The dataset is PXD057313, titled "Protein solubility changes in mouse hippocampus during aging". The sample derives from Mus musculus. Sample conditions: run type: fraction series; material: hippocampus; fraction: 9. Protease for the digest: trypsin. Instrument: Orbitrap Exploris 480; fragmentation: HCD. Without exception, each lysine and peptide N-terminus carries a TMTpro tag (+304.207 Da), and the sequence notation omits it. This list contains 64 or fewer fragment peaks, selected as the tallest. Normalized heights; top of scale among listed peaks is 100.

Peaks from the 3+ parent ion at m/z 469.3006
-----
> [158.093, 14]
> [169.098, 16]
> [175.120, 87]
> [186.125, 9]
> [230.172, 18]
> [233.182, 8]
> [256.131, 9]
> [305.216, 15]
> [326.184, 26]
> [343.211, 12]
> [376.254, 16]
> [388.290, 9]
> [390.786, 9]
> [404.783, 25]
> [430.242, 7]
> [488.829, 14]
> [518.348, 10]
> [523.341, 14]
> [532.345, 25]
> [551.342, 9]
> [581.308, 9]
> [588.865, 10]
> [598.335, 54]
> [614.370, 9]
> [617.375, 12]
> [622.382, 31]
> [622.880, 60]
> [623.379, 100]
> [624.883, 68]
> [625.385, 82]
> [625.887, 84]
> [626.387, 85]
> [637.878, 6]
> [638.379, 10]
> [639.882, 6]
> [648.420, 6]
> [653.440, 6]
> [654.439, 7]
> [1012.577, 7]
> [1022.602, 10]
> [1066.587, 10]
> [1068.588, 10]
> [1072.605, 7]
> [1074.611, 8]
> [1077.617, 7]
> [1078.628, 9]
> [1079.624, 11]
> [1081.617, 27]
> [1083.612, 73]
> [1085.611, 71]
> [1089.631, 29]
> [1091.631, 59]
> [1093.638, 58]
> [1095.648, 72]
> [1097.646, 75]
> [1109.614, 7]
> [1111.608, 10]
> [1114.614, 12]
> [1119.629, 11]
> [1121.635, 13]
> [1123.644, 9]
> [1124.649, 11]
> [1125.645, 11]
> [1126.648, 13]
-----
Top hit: AKPASPAR
Conf.: almost certain
Not ruled out: n/a
Molecular formula: C50[13C]14H110N14[15N]4O16 | Theoretical neutral mass: 1404.8698 Da | Precursor error: +7.2 ppm | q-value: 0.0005 | Taxon: Mus musculus | Measured neutral mass: 1404.880 Da
Labelled peaks: 175.120: y1, 343.211: y3, 430.242: y4, 598.335: y6, 376.254: b1, 404.783: b2²⁺, 488.829: b4²⁺, 532.345: b5²⁺, 158.093: y1-NH3, 326.184: y3-NH3, 581.308: y6-NH3, 523.341: b5-H2O²⁺, 305.216: cleaved tag